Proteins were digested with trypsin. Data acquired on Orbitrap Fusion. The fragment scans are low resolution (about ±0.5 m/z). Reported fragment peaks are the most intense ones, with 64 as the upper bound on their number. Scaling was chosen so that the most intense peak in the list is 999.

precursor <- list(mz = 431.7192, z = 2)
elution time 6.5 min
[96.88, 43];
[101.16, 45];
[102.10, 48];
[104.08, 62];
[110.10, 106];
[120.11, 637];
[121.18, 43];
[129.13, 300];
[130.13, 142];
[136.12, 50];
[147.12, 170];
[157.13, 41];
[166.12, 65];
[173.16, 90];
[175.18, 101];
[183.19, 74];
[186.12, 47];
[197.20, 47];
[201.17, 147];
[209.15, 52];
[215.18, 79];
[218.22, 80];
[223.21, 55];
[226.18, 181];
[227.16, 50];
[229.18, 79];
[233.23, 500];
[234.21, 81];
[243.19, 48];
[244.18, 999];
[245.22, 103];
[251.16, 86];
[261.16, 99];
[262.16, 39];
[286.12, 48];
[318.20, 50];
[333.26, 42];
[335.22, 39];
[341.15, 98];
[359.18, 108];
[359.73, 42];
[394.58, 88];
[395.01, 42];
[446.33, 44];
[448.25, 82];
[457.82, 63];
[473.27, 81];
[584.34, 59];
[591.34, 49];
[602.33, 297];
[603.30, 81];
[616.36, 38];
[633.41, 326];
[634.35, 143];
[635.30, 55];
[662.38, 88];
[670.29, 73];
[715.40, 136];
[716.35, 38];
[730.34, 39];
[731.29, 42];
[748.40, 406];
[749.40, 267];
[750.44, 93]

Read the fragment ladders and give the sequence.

Precursor neutral mass is 861.424 Da (m/z 431.7192, charge state 2+).

y series, C-terminal end first, starting from the mass of water plus a proton (19.018):
y1 147.12: +128.10 = K/Q
y2 244.18: +97.06 = P
y3 359.18: +115.00 = D
y4 473.27: +114.09 = N
y5 602.33: +129.06 = E
y6 715.40: +113.07 = L/I
The gap from the last y ion to the whole peptide (MH+) is 147.03, which corresponds to F

From a start of one proton (1.007), the b ions read from the N-terminal end:
b2 261.16: +260.15 = possibly E + M, or F + L/I, or L/I + M(+15.99), or P + Y (order not shown)
b? 716.35: +455.19 = residues not identified by this step
From: last b ion; to: whole peptide (MH+ - H2O); difference: 128.07 = K/Q

The peptide matched here is FIENDPK; its mass is calculated as 861.423 Da. These steps cannot tell L from I or K from Q.

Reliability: firm
Annotation: 129.13: y(1)-H2O | 147.12: y(1) | 226.18: y(2)-H2O | 233.23: a(2) | 243.19: b(2)-H2O | 244.18: y(2) | 261.16: b(2) | 341.15: y(3)-H2O | 359.18: y(3) | 473.27: y(4) | 584.34: y(5)-H2O | 602.33: y(5) | 603.30: y(5) 13C | 715.40: y(6) | 716.35: b(6)